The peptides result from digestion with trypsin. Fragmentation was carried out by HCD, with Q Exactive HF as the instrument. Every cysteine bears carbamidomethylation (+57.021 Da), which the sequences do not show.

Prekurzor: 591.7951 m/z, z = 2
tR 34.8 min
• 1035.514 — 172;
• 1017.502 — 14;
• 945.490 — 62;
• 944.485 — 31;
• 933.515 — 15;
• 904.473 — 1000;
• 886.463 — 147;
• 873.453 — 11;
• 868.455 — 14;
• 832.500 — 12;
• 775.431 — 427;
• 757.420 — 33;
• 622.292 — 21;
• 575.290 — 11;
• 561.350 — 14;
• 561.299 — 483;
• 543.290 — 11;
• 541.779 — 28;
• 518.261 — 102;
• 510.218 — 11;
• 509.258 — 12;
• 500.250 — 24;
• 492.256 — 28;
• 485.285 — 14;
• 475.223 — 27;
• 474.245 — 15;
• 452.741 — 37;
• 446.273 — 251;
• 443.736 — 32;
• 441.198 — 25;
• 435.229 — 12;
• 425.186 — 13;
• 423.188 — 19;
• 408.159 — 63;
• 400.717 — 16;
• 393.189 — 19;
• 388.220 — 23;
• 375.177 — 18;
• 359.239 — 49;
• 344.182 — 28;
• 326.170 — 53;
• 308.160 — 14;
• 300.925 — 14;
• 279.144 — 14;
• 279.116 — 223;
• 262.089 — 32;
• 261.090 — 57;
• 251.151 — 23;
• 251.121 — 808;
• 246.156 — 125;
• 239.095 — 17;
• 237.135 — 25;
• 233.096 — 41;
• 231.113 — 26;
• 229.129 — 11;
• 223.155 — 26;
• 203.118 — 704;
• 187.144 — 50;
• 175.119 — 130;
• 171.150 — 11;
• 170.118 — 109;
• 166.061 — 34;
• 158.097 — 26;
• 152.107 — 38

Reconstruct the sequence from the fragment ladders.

From precursor m/z 591.7951 and charge 2+, the neutral mass comes to 1181.576 Da.

y-ion ladder, read starting at the C-terminus, from H2O plus a proton (19.018):
y1 175.119: +156.101 = R
y2 246.156: +71.037 = A
y3 359.239: +113.083 = L/I
y4 446.273: +87.034 = S
y5 561.299: +115.026 = D
y(n) 775.431: +214.132 = a gap that could be L/I + T
y(n) 904.473: +129.042 = E
y(n) 1035.514: +131.041 = M
The gap from the last y ion to the whole peptide (MH+) is 147.07, which corresponds to F

The b-ion series, read from the N-terminus, with a start of 1.007 (one proton):
b2 279.116: +278.109 = a gap that could be D + Y, or F + M
b3 408.159: +129.043 = E
b(n) 622.292: +214.133 = a gap that could be L/I + T

Partial sequence: FME<gap 214.133>DSLAR. L = Leu or Ile.

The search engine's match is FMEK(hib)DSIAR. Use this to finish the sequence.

K(hib) weighs 214.132, for the gap of 214.133.
The peptide's calculated mass is 1181.575 Da.

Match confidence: 90%
Fragment ions: 175.119 [y1+ +R] | 246.156 [y2+ +A] | 359.239 [y3+ +I] | 446.273 [y4+ +S] | 561.299 [y5+ +D] | 775.431 [y6+ +K(hib)] | 388.220 [y6++] | 904.473 [y7+ +E] | 452.741 [y7++] | 1035.514 [y8+ +M] | 518.261 [y8++] | 279.116 [b2+ +FM] | 408.159 [b3+ +E] | 622.292 [b4+ +K(hib)] | 229.129 [y2-NH3+] | 543.290 [y5-H2O+] | 757.420 [y6-H2O+] | 886.463 [y7-H2O+] | 443.736 [y7-H2O++] | 1017.502 [y8-H2O+] | 509.258 [y8-H2O++] | 251.121 [a2+] | 233.096 [internal ME-CO] | 261.090 [internal ME] | 326.170 [internal EK(hib)-H2O] | 344.182 [internal EK(hib)] | 475.223 [internal MEK(hib)]